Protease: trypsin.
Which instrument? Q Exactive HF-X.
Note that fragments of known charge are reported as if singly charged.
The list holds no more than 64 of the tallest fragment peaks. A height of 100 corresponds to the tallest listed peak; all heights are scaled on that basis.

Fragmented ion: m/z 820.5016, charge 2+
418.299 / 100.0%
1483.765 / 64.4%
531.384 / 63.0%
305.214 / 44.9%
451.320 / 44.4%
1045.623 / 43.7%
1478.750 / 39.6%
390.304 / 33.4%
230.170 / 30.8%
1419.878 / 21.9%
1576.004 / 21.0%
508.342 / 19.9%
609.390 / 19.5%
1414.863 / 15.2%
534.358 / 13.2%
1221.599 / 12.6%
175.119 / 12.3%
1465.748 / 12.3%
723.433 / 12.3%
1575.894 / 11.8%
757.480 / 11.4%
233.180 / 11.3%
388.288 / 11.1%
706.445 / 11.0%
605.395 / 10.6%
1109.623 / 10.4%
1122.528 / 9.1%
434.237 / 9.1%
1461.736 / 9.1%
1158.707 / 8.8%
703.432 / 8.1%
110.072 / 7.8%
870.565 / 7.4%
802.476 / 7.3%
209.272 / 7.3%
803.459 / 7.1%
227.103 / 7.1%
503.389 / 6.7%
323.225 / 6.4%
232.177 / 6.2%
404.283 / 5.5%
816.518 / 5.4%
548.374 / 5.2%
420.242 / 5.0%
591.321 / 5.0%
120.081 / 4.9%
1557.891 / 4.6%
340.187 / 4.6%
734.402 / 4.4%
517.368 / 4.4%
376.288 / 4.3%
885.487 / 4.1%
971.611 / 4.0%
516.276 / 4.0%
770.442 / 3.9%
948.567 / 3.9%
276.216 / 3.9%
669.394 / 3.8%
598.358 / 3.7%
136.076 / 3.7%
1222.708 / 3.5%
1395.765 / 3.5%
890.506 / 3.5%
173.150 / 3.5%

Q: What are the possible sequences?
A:
1) [+304.2071]-IIPEITAM[+15.9949]K[+304.2071], 99%

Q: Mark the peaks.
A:
mz,ion
418.299,b1
531.384,b2
305.214,tag ion
451.320,y1
1045.623,y7-64
390.304,a1
534.358,y2-64
757.480,b4
706.445,y4-64
605.395,y3-64
1109.623,y7
1158.707,y8-64
870.565,b5
503.389,a2
340.187,int(IPE)
971.611,b6
770.442,y4
948.567,y6-64
669.394,y3
598.358,y2
1222.708,y8

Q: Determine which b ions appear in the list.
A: b1, b2, b4, b5 and b6.

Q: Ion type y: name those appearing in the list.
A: y1, y2, y3, y4, y7 and y8.